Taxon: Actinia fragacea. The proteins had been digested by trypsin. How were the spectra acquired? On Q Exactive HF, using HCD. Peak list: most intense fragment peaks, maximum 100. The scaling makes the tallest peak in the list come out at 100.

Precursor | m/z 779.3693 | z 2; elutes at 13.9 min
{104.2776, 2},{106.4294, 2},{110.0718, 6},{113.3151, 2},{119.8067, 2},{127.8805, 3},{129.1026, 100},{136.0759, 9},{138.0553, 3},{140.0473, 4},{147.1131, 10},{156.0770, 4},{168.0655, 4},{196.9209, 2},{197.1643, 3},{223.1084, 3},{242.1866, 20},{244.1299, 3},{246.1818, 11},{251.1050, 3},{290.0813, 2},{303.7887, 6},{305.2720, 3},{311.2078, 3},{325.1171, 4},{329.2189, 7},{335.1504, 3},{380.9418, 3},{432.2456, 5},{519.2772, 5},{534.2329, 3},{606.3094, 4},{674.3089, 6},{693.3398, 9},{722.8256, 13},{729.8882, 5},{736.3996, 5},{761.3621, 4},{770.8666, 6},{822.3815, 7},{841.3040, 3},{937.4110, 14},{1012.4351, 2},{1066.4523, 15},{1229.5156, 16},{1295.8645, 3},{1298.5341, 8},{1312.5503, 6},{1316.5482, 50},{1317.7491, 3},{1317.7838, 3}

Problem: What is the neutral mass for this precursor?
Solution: Neutral mass = 2 × (m/z − 1.00728) = 1556.724 Da.

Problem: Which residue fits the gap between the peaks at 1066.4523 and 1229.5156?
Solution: Taking the difference yields 163.0633, in agreement with tyrosine (Y), residue mass 163.0633.

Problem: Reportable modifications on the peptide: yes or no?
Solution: None to report.

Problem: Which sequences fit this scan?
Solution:
* LKSYEDESSSGEVK | 99%

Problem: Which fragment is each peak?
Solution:
- 147.1131: y1
- 246.1818: y2
- 432.2456: y4
- 519.2772: y5
- 606.3094: y6
- 693.3398: y7
- 822.3815: y8
- 937.4110: y9
- 1066.4523: y10
- 1229.5156: y11
- 1316.5482: y12
- 722.8256: y13²⁺
- 242.1866: b2
- 329.2189: b3
- 1312.5503: b12
- 129.1026: y1-H2O
- 1298.5341: y12-H2O
- 311.2078: b3-H2O
- 223.1084: int. SY-CO
- 251.1050: int. SY
- 136.0759: Y immonium